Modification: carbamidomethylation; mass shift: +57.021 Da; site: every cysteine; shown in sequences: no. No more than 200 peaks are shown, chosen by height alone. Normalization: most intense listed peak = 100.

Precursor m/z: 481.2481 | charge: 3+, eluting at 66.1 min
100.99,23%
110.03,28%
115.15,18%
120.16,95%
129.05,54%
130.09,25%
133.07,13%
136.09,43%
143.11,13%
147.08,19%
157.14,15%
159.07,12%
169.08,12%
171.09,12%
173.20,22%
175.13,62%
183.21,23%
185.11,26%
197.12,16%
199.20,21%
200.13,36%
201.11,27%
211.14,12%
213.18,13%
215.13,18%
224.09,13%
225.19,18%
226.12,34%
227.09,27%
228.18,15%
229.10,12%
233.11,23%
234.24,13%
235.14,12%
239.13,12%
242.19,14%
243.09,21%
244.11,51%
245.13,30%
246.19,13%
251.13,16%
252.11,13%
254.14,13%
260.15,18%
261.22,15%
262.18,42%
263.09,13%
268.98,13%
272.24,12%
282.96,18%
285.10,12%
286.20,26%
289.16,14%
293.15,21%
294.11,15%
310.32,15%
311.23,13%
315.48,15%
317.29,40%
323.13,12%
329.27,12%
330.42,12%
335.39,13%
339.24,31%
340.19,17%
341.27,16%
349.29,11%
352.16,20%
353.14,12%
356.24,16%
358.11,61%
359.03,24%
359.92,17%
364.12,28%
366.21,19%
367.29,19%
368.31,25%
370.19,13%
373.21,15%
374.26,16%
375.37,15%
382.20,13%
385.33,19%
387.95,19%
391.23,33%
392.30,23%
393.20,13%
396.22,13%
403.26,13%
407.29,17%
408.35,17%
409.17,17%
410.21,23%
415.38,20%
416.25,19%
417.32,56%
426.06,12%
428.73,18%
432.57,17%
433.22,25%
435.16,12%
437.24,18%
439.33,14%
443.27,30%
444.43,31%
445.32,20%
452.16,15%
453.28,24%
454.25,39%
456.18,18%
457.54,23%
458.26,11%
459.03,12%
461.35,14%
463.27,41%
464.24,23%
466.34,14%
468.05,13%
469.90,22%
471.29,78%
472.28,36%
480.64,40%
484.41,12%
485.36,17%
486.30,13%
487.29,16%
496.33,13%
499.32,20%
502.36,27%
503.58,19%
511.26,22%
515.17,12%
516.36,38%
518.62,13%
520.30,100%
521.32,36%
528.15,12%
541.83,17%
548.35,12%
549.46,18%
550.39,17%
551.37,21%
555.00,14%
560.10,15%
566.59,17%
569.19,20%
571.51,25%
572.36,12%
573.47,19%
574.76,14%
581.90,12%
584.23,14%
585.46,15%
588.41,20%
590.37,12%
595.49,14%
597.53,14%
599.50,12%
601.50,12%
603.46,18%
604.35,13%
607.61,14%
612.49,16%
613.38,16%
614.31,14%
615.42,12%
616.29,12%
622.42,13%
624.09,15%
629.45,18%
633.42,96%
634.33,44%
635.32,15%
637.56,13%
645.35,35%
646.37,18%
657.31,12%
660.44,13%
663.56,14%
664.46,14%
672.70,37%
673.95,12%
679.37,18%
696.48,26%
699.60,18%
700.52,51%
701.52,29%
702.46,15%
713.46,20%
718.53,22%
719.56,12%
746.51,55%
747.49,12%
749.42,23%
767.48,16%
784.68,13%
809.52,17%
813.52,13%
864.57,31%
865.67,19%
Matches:
- DQNLPQILEESR (very high, 99%)
Elemental formula: C60H100N18O23
Calculated monoisotopic mass: 1440.7209 Da
Precursor mass error: +1.1 ppm
Matched intensity: 15%
Bond coverage: 9 of 11
Precursor neutral mass: 1440.722 Da
Order taken from the database: D1-Q2, P5-Q6
Peak labels:
175.13 → y1+
226.12 → b2-H2O+
244.11 → b2+
262.18 → y2+
358.11 → b3+
391.23 → y3+
471.29 → b4+
520.30 → y4+
521.32 → y4+ isotope
633.42 → y5+
746.51 → y6+
747.49 → y6+ isotope

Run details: The peptides result from digestion with trypsin. The experiment used Orbitrap Eclipse as its mass spectrometer. MS2 resolution: low (0.5 m/z tolerance).